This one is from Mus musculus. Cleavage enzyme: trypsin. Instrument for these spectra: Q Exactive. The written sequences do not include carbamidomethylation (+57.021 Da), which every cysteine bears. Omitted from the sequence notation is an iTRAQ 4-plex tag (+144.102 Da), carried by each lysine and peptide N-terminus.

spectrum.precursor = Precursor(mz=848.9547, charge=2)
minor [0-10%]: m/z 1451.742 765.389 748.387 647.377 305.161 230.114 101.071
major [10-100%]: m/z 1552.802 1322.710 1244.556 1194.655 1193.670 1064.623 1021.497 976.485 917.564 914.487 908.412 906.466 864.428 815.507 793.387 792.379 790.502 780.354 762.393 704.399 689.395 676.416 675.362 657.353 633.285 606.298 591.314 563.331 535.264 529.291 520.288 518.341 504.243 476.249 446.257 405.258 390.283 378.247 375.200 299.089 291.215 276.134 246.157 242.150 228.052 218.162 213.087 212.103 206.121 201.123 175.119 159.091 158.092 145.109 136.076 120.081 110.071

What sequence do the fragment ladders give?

The precursor is at m/z 848.9547, its charge is 2+, and its neutral mass is 1695.895 Da.

y series from the C-terminal end, starting value H2O + H+ (19.018):
y1 175.119: +156.101 = R
y 563.331: +388.212 = a gap (residues unknown)
y 676.416: +113.085 = L/I
y 917.564: +241.148 = a gap consistent with L/I + Q
y 1064.623: +147.059 = F
y 1193.670: +129.047 = E
y 1322.710: +129.040 = E
y 1451.742: +129.032 = E
Last y ion to MH+: 245.16 = T with the terminal +144.10

In the b series, reading runs from the N-terminus and begins at a proton (1.007):
b1 246.157: +245.150 = T with the terminal +144.10
b2 375.200: +129.043 = E
b3 504.243: +129.043 = E
b4 633.285: +129.042 = E
b5 780.354: +147.069 = F
b6 908.412: +128.058 = Q
b7 1021.497: +113.085 = L/I

Sequence with mass gaps: TEEEFQLL(388.212 Da)R. Read L as L or I.

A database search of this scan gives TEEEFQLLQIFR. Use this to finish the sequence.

388.212: QIF, 388.211 by calculation
Calculated mass 1695.895 Da; observed 1695.895 Da.

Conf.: 99%
What each peak is:
120.08	Imm-F
175.12	y1
145.11	whole tag
633.29	b4
908.41	b6
218.16	a1
780.35	b5
504.24	b3
246.16	b1
1064.62	y8
1021.50	b7
1322.71	y10
375.20	b2
158.09	y1-NH3
917.56	y7
1193.67	y9
476.25	a3
563.33	y4
676.42	y5
1451.74	y11
305.16	y2-NH3
101.07	Imm-Q